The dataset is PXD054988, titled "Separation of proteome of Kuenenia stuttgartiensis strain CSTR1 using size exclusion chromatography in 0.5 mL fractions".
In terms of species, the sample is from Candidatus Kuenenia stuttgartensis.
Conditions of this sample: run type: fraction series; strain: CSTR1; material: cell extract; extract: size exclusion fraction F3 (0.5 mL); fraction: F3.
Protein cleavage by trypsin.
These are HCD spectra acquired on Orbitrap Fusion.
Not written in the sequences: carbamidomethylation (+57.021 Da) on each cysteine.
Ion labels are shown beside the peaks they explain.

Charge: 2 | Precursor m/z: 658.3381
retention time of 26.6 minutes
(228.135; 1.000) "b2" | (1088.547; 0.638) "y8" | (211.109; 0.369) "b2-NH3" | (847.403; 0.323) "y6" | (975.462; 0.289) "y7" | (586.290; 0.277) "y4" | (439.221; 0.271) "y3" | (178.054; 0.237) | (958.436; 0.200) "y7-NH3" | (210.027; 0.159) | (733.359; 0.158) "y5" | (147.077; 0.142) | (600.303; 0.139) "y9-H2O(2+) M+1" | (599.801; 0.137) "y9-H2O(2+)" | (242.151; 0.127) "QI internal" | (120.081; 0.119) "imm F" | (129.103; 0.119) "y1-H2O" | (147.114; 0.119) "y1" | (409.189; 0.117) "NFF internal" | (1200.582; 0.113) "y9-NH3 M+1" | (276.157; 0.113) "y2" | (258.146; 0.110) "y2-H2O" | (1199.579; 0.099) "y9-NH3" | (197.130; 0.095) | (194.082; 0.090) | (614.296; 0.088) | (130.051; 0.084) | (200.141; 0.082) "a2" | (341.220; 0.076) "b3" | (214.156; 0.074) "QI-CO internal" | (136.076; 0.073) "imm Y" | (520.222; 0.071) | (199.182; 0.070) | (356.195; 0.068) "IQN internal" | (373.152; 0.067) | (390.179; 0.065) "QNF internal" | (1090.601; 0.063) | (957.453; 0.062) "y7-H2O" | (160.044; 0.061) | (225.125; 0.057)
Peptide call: VQIQNFFYEK 99%
Mods: none
Chemical formula: C63H90N14O17
Precursor error: +0.6 ppm
Matched intensity: 81%
Residues the ladder does not order: V1-Q2